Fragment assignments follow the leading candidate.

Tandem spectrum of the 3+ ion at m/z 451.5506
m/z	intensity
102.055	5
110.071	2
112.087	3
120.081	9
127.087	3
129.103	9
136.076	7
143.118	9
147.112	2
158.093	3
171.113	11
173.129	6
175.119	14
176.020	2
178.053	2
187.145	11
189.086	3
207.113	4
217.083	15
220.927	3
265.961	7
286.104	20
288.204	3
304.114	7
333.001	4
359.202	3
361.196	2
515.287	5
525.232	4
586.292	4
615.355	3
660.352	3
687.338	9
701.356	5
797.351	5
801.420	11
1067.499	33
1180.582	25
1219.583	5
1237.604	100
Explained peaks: 175.119 = y1, 586.292 = y5, 525.232 = b5, 158.093 = y1-NH3, 102.055 = imm E, 110.071 = imm H, 112.087 = imm R-NH3
Best hit: HC[Carbamidomethyl]VAGLEPDAQR (prob. 90%)
Chemical formula: C55H89N19O19S; Mass error: -0.2 ppm; Backbone bonds with an ion: 3 of 11; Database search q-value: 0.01

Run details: The protein sample was treated with trypsin for digestion. Acquisition instrument: Orbitrap Fusion. Processing: isotope clusters collapsed and converted to charge 1; other peaks left as measured.